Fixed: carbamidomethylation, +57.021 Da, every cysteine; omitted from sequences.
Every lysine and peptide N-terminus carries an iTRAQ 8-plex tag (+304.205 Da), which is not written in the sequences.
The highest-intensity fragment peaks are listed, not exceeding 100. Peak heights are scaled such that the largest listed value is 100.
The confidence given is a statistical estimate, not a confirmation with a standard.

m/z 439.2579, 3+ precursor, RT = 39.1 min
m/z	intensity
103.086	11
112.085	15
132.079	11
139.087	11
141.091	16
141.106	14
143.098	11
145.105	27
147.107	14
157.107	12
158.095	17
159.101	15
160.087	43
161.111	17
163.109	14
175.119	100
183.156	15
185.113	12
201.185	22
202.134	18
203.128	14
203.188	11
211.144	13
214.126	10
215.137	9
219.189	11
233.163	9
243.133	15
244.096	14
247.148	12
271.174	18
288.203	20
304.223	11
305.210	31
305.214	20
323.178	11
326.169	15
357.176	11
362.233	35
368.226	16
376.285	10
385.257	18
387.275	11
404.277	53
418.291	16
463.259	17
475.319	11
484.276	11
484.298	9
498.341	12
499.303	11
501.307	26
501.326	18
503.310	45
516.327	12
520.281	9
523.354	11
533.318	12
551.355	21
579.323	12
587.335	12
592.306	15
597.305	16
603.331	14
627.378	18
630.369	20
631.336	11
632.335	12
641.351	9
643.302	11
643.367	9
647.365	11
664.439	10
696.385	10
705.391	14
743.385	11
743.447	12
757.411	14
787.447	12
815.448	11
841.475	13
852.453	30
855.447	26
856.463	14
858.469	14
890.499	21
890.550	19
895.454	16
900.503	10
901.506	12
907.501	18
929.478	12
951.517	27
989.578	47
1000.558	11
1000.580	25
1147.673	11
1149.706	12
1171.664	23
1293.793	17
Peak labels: y1 +R = 175.12; y2 +L = 288.20; y4 +GR = 501.33; b4 = 647.37; y1-H2O = 157.11; y1-NH3 = 158.10; y2-NH3 = 271.17; y4-NH3 = 484.30; intact tag = 305.21
Candidates, best first:
1. TSPGPAGRLR [0.90]
Mods: only the fixed ones | Calculated monoisotopic mass: 1314.7675 Da | Bond coverage: 4 of 9 | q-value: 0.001 | Protein: Nucleolar complex protein 2 homolog (Noc2l, Q9WV70) | Organism: Mus musculus | Residues whose order the peaks leave open: T1-G4, P5-A6, G7-R8

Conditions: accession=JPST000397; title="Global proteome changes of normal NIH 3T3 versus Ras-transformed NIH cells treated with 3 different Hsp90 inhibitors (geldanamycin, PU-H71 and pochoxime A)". This one is from Mus musculus. Recorded for this sample: material: cultured fibroblast cells; time: 24 h treatment; medium: DMEM with 10% fetal bovine serum; mixed in run: normal NIH-3T3 and Ras-transformed NIH-3T3 cells treated with vehicle (DMSO), geldanamycin, PU-H71 or pochoxime A. Enzymatic digestion was performed using trypsin. The mass spectrometer was TripleTOF 5600.